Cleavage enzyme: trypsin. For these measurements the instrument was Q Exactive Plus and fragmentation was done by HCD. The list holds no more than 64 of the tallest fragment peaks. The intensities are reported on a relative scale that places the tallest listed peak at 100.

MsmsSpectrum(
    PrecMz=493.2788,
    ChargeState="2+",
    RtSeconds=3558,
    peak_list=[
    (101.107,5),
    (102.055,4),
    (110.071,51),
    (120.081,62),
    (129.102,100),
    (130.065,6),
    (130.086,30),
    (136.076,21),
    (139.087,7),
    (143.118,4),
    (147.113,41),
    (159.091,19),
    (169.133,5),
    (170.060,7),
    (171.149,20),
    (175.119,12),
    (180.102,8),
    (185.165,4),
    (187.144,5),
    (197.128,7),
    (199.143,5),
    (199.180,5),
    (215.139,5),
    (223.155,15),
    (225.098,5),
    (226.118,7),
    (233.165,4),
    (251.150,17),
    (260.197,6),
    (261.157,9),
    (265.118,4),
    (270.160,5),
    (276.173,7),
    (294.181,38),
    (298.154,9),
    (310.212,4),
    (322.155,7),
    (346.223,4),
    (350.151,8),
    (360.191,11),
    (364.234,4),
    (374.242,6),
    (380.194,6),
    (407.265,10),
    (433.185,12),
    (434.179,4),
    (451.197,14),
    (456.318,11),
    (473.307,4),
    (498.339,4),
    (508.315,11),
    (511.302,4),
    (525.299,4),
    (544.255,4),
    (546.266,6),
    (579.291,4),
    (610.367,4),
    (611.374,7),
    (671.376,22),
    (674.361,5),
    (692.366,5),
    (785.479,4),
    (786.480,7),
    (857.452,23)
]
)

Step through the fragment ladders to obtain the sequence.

The precursor appears at m/z 493.2788 with charge 2+; its neutral mass is 984.543 Da.

The y-ion series, read from the C-terminus, with a start of 19.018 (water plus a proton):
y1 147.113: +128.095 = K
y2 294.181: +147.068 = F
y3 407.265: +113.084 = L/I
y4 508.315: +101.050 = T
y5 671.376: +163.061 = Y
y6 857.452: +186.076 = W
MH+ exceeds the last y ion by 128.10, corresponding to K

The assignment is KWYTIFK, and calculation gives its mass as 984.543 Da. These steps cannot tell L from I.

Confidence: 0.99
Fragment matches:
147.113 → y1
294.181 → y2
407.265 → y3
508.315 → y4
671.376 → y5
857.452 → y6
579.291 → b4
129.102 → y1-H2O
130.086 → y1-NH3
276.173 → y2-H2O
298.154 → b2-NH3
674.361 → b5-H2O
101.107 → a1
433.185 → internal-WYT-H2O
451.197 → internal-WYT
120.081 → imm. F
136.076 → imm. Y
159.091 → imm. W